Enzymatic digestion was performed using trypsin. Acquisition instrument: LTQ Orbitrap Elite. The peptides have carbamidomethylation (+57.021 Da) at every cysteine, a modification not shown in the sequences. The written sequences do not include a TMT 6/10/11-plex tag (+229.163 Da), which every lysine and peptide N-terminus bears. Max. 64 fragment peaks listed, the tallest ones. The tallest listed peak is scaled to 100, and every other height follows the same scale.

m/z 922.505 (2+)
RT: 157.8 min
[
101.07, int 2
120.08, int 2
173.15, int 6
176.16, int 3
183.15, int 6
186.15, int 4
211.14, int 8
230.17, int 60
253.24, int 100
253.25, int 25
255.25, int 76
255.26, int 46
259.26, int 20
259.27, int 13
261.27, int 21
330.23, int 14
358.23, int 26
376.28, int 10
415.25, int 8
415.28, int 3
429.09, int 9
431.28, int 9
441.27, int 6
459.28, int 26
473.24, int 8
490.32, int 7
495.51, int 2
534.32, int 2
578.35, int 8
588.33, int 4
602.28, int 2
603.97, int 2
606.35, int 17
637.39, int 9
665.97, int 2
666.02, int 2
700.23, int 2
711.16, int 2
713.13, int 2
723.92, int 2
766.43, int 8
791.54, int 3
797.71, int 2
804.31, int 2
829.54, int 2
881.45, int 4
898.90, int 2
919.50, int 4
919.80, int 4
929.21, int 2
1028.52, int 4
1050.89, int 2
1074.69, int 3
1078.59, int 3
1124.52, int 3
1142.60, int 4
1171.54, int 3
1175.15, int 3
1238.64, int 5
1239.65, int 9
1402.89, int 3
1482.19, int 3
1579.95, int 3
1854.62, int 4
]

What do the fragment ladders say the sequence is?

The uncharged mass of the precursor at m/z 922.505 (2+) is 1842.995 Da.

Starting from water plus a proton (19.018), the y series reads from the C-terminus:
y1 376.28: +357.26 = K(+229.16)
y2 490.32: +114.04 = N
y3 637.39: +147.07 = F
y4 766.43: +129.04 = E
y5 881.45: +115.02 = perhaps D
y6 1028.52: +147.07 = F
From the final y ion to the whole peptide (MH+): 815.48 = residues left unassigned

b ladder from the N-terminus, baseline proton = 1.007:
b1 358.23: +357.22 = Q with the terminal +229.16
b2 459.28: +101.05 = T
b3 606.35: +147.07 = F
b? 1078.59: +472.24 = residues left unassigned

Across the two ladders, b 606.35 to the complement of y 1028.52: 210.14 = a gap that fits L/I + P (order open)

That gives QTF<gap 210.14>F<gap 115.02>EFNK; these steps do not settle the rest.

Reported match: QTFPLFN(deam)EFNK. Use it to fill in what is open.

The gap of 210.14 is PL, calculated 210.137.
The gap of 115.02 is N(deam), calculated 115.027.
The whole peptide comes to 1842.992 Da, against 1842.995 measured.

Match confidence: very strong
Labelled peaks:
* 101.07 = imm(Q)
* 120.08 = imm(F)
* 230.17 = tag ion
* 330.23 = a1
* 358.23 = b1
* 376.28 = y1
* 431.28 = a2
* 441.27 = b2-H2O
* 459.28 = b2
* 473.24 = int PLFN(deam)
* 490.32 = y2
* 578.35 = a3
* 588.33 = b3-H2O
* 602.28 = int PLFN(deam)E
* 606.35 = b3
* 637.39 = y3
* 766.43 = y4
* 881.45 = y5
* 1028.52 = y6
* 1078.59 = b7